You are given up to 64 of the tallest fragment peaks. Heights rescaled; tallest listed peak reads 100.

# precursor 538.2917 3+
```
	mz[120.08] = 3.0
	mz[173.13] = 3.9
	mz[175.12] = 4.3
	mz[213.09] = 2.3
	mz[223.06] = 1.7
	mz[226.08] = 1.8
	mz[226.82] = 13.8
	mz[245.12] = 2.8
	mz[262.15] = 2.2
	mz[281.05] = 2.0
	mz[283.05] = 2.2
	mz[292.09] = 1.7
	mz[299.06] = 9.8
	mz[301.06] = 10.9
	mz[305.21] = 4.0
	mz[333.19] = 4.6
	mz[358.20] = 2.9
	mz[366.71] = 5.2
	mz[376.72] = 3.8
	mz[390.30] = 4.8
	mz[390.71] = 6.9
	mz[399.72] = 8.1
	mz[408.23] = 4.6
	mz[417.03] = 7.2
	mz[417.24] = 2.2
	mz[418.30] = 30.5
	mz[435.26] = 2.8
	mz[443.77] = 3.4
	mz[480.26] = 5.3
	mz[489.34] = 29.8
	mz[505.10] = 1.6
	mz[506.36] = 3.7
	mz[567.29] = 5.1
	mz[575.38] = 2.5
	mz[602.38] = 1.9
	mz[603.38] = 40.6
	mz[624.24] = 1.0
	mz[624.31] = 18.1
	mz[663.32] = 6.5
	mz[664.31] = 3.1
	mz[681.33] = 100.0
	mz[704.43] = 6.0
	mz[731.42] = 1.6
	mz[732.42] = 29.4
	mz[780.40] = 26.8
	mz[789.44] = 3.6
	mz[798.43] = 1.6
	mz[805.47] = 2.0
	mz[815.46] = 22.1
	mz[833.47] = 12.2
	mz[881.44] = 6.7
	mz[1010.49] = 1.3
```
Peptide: [TMTpro]-LANETVGGSFASR
Assignment confidence: firm
Monoisotopic mass: 1611.8541 Da
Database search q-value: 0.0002
Protein: Peptidase, M16 family (Bd1078, Q6MNZ4)
Species: Bdellovibrio bacteriovorus
Residues whose order the peaks leave open: none
Explained peaks: 175.12: y1 | 262.15: y2 | 333.19: y3 | 480.26: y4 | 567.29: y5 | 624.31: y6 | 681.33: y7 | 780.40: y8 | 881.44: y9 | 1010.49: y10 | 418.30: b1 | 489.34: b2 | 603.38: b3 | 732.42: b4 | 833.47: b5 | 245.12: y2-17 | 663.32: y7-18 | 664.31: y7-17 | 815.46: b5-18 | 390.30: a1 | 575.38: a3 | 704.43: a4 | 805.47: a5 | 120.08: Imm-F | 305.21: cleaved tag

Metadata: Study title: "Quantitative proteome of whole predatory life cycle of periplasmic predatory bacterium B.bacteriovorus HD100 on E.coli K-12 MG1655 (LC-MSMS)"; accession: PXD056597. The sample under study is from Bdellovibrio bacteriovorus HD100. Sample conditions: strain: HD100 and K-12 MG1655; material: cell pellet; genotype: wild type; medium: Ca/HEPES buffer. The enzyme used for digestion was trypsin. For these measurements the instrument was Orbitrap Fusion Lumos.